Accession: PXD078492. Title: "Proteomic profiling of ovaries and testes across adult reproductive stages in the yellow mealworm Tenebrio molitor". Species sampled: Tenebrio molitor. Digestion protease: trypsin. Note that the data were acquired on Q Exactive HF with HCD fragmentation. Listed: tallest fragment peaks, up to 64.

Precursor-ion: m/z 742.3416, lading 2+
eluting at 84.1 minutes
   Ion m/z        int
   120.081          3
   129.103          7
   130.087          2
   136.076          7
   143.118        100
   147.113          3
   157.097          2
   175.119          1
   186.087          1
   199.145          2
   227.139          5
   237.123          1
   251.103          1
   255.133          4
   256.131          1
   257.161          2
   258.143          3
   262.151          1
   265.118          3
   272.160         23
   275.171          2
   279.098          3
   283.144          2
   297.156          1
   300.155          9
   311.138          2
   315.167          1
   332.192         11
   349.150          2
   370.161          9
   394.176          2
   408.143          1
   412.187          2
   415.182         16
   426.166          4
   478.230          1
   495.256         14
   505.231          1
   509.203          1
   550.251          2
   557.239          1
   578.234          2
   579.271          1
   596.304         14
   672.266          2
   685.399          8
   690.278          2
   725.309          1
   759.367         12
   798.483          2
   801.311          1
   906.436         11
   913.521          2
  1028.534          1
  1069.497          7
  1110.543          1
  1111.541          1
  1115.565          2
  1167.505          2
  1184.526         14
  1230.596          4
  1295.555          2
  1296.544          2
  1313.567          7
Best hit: (+57.02)-LEDYFYTYGQK
Confidence: 85%
Could also be: none found
Mods: carbamidomethylation on the N-terminus
Formula: C70H94N14O22
Monoisotopic mass: 1482.6667 Da
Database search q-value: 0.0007
Ions assigned: 120.081 (imm F), 129.103 (y1-H2O), 130.087 (y1-NH3), 136.076 (imm Y), 143.118 (a1), 147.113 (y1), 186.087 (int(GQ)), 237.123 (int(YT-CO)), 251.103 (int(DY-CO)), 257.161 (y2-H2O), 258.143 (y2-NH3), 265.118 (int(YT)), 272.160 (a2), 275.171 (y2), 279.098 (int(DY)), 283.144 (int(YF-CO)), 300.155 (b2), 311.138 (int(YF)), 315.167 (y3-NH3), 332.192 (y3), 349.150 (int(YGQ)), 394.176 (int(FYT-H2O)), 408.143 (int(EDY)), 412.187 (int(FYT)), 415.182 (b3), 426.166 (int(DYF)), 478.230 (y4-NH3), 495.256 (y4), 579.271 (y5-NH3), 596.304 (y5), 725.309 (b5), 759.367 (y6), 906.436 (y7), 1069.497 (y8), 1167.505 (y9-NH3), 1184.526 (y9), 1295.555 (y10-H2O), 1296.544 (y10-NH3), 1313.567 (y10)